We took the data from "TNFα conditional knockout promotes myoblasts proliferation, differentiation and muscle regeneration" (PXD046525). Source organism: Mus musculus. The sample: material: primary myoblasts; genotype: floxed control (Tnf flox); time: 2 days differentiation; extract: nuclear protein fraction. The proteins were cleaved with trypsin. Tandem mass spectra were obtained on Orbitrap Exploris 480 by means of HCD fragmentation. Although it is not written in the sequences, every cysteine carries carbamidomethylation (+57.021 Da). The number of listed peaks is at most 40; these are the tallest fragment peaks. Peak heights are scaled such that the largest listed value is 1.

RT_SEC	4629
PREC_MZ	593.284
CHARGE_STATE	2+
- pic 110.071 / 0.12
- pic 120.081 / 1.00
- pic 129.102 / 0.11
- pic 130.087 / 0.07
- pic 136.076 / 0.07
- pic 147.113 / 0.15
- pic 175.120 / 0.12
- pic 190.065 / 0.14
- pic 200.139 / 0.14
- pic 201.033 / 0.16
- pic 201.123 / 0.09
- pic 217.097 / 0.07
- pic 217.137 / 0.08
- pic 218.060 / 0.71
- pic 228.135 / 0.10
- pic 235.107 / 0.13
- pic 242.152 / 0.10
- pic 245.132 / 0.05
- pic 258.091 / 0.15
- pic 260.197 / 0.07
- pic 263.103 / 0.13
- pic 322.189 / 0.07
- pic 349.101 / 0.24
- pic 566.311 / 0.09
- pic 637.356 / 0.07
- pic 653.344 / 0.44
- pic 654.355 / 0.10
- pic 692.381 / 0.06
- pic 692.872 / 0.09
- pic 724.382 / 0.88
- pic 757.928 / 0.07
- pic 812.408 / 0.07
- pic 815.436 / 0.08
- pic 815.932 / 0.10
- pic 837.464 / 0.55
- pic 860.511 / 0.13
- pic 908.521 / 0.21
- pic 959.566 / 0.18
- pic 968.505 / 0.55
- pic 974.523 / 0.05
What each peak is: 175.120 (y1 +R), 322.189 (y2 +F), 566.311 (y4 +MI), 653.344 (y5 +S), 724.382 (y6 +A), 837.464 (y7 +L), 968.505 (y8 +M), 218.060 (b2 +GC), 349.101 (b3 +M), 190.065 (a2), 217.137 (int(ML-CO)), 245.132 (int(ML)), 120.081 (immonium F)
Likeliest peptide: GCMLASMIFR (prob. 0.99)
Calculated monoisotopic mass: 1184.5504 Da; Backbone bonds with an ion: 7 of 9; Measured neutral mass: 1184.553 Da; Peptide ends: one end was not made by the enzyme; Order taken from the database: G1-C2, M7-I8